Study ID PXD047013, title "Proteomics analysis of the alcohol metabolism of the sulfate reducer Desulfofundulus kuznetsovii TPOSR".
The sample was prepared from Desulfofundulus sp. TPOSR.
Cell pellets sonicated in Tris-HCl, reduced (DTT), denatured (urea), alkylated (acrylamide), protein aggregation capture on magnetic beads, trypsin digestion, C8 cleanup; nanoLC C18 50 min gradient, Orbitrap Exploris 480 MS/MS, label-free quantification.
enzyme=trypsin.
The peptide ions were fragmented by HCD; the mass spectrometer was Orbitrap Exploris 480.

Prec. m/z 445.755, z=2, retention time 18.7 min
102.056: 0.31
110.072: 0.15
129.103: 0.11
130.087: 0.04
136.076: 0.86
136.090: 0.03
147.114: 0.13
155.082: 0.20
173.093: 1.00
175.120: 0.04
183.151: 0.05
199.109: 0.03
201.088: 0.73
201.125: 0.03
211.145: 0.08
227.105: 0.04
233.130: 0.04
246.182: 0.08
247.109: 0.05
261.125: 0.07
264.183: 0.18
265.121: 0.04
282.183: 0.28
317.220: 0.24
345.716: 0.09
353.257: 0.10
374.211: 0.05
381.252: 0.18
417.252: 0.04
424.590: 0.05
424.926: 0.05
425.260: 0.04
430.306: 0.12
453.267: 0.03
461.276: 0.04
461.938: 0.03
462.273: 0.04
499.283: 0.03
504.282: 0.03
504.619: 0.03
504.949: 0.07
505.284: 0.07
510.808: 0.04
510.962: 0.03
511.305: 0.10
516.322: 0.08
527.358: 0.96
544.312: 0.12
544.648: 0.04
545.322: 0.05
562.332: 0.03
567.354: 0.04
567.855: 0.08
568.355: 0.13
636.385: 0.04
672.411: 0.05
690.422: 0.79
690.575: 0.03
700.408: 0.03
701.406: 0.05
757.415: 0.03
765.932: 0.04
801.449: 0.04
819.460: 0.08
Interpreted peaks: 102.056 (immonium E), 129.103 (y1-H2O), 130.087 (y1-NH3), 136.076 (immonium Y), 147.114 (y1), 173.093 (a2), 183.151 (PL-CO internal), 201.088 (b2), 211.145 (PL internal), 233.130 (YP-CO internal), 246.182 (y2), 261.125 (YP internal), 264.183 (y5^2), 282.183 (PLA internal), 317.220 (y3), 345.716 (y6^2), 374.211 (YPL internal), 381.252 (PLAV internal), 430.306 (y4), 527.358 (y5), 690.422 (y6), 801.449 (y7-H2O), 819.460 (y7)
Interpretation: AEYPLAVK
Conf.: almost certain
Modified residues: none | Molecular formula: C42H67N9O12 | Share of listed intensity explained: 74% | Backbone bonds with an ion: 7 of 7 | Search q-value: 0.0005 | Observed mass: 889.495 Da | Residues the ladder does not order: none